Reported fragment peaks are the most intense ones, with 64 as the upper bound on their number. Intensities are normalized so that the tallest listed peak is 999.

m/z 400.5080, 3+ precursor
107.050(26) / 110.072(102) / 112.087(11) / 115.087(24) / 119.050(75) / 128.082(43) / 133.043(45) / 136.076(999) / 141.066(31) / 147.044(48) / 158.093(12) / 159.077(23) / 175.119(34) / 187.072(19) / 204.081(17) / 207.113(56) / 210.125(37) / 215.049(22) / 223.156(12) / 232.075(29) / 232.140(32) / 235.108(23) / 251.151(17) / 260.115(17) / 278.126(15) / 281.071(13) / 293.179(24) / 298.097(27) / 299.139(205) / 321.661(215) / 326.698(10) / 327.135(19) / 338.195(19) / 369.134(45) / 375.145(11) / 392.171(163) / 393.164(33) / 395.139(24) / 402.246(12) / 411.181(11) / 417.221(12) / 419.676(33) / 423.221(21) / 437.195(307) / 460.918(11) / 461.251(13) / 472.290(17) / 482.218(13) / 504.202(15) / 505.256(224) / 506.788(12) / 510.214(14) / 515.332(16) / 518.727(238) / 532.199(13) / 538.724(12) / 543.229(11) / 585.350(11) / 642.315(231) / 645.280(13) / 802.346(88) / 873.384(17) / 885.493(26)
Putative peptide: YYAC[Carbamidomethyl]HLC[Carbamidomethyl]GR (confidence 99%)
Formula: C51H74N16O14S2
Calculated mass: 1198.5012 Da
Intensity explained: 83%
Source protein: Zinc finger and BTB domain-containing protein 2 (ZBTB2, Q8N680)
Position in protein: 253-261
Residues the ladder does not order: none
Fragment matches:
110.072 H immonium
112.087 R-NH3 immonium
133.043 C(cam) immonium
136.076 Y immonium
158.093 y1-NH3
175.119 y1
204.081 internal AC[Carbamidomethyl]-CO
207.113 internal YA-CO
223.156 internal HL-CO
232.075 internal AC[Carbamidomethyl]
232.140 y2
235.108 internal YA
251.151 internal HL
298.097 internal C[Carbamidomethyl]H
299.139 a2
321.661 y5++
327.135 b2
369.134 internal AC[Carbamidomethyl]H
375.145 y3-NH3
392.171 y3
393.164 y6-NH3++
395.139 internal YAC[Carbamidomethyl]
411.181 internal C[Carbamidomethyl]HL
437.195 y7++
482.218 internal AC[Carbamidomethyl]HL
504.202 b8-H2O++
505.256 y4
510.214 y8-NH3++
518.727 y8++
532.199 internal YAC[Carbamidomethyl]H
642.315 y5
802.346 y6
873.384 y7

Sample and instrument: The biological source of the sample is Homo sapiens. Sample conditions: strain: U2OS; material: cells; method: Q Exactive HF; fraction: F3. Protein digestion was performed with trypsin. Fragmentation technique: HCD.